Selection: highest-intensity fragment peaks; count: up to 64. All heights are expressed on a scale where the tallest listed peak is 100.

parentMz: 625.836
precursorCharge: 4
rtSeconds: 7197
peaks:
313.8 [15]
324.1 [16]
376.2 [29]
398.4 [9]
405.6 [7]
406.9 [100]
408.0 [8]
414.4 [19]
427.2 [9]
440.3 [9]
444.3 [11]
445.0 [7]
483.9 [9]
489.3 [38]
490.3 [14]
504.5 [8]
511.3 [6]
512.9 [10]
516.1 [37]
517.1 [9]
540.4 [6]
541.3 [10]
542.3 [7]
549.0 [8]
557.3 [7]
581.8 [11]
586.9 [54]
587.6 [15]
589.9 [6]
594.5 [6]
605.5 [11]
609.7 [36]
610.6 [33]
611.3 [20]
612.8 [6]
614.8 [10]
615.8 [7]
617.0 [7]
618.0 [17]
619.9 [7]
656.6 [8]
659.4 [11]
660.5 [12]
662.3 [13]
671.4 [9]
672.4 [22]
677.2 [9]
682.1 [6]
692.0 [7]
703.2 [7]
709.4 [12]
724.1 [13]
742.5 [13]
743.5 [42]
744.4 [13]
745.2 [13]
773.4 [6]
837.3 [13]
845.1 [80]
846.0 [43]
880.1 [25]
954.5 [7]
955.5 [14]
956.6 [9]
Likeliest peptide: [TMT6plex]-VDIN[Deamidated]APDVEVHGPDWHLK[TMT6plex] (prob. 90%)
Modified residues: a TMT 6/10/11-plex tag on the N-terminus, deamidation on N4 and a TMT 6/10/11-plex tag on K18
Formula: C108[13C]8H176N26[15N]2O33
Calculated monoisotopic mass: 2499.3164 Da
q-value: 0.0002
Neutral mass: 2499.315 Da
Order taken from the database: V1-D2, P6-D7, V10-H11, P13-D14
Peak annotations: y4^2 (406.9), b14^2 (845.1), y13^3 (586.9), b5 (743.5), y2 (489.3), y11^3 (516.1), y1 (376.2), b4 (672.4), y3^2 (313.8), y2+i (490.3), b7 (955.5), y10^2 (724.1), b5+i (744.4), y9^2 (659.4), b2 (444.3), y6^2 (512.9), y7^2 (541.3), b7+i (956.6), b3 (557.3), y11^2 (773.4)

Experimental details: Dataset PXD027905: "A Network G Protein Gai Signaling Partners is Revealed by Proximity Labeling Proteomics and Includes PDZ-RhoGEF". The sample material stems from Homo sapiens. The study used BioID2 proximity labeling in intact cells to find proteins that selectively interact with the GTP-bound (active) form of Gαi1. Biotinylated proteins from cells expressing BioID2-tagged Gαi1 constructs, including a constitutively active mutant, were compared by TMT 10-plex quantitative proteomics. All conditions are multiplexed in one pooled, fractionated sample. The sample was digested using trypsin. The instrument was Orbitrap Fusion, and the fragmentation method was CID. MS2 resolution: low (0.5 m/z tolerance).